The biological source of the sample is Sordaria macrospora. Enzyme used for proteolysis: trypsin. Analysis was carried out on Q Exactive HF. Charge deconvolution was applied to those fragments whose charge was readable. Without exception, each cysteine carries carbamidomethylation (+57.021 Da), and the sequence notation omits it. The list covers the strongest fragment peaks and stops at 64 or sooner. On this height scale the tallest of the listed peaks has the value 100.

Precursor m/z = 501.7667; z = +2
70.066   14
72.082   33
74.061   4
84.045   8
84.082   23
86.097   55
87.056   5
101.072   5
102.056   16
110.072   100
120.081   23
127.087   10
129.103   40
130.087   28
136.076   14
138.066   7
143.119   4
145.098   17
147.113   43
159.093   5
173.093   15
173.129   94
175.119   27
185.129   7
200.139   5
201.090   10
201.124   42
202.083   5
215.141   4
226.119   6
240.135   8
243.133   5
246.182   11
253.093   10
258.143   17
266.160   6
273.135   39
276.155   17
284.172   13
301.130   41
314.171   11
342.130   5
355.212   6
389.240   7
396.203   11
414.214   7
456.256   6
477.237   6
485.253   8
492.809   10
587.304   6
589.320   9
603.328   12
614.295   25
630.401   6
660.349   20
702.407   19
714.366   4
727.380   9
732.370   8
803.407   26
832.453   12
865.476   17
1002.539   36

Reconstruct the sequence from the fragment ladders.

Precursor m/z 501.7667, charge 2+, neutral mass 1001.519 Da.

y fragments, read from the C-terminus, starting with one water and one proton (19.018):
y1 147.113: +128.095 = K
y2 276.155: +129.042 = E
y3 389.240: +113.085 = L/I
y5 589.320: +200.080 = possibly A + E
y6 702.407: +113.087 = L/I
y7 865.476: +163.069 = Y
Spacing between the final y ion and MH+: 137.05 = H

Starting from a proton (1.007), the b series reads from the N-terminus:
b2 301.130: +300.123 = possibly H + Y, or N + W
b3 414.214: +113.084 = L/I
b4 485.253: +71.039 = A
b5 614.295: +129.042 = E
b6 727.380: +113.085 = L/I
What remains between the final b ion and the whole peptide (MH+, less water)? 257.14 = possibly A + W, or E + K, or R + T

The peptide in the match is HYLAEIEK, at 1001.518 Da by calculation. The ladders do not distinguish L from I.

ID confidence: very high
Assignments: 147.113 is y1, 276.155 is y2, 389.240 is y3, 589.320 is y5, 702.407 is y6, 865.476 is y7, 301.130 is b2, 414.214 is b3, 485.253 is b4, 243.133 is b4(2+), 614.295 is b5, 727.380 is b6, 129.103 is y1-H2O, 130.087 is y1-NH3, 258.143 is y2-H2O, 396.203 is b3-H2O, 273.135 is a2, 185.129 is int LA, 314.171 is int LAE, 477.237 is int YLAE, 84.045 is imm. E-H2O, 84.082 is imm. K-NH3, 86.097 is imm. L/I, 102.056 is imm. E, 110.072 is imm. H, 136.076 is imm. Y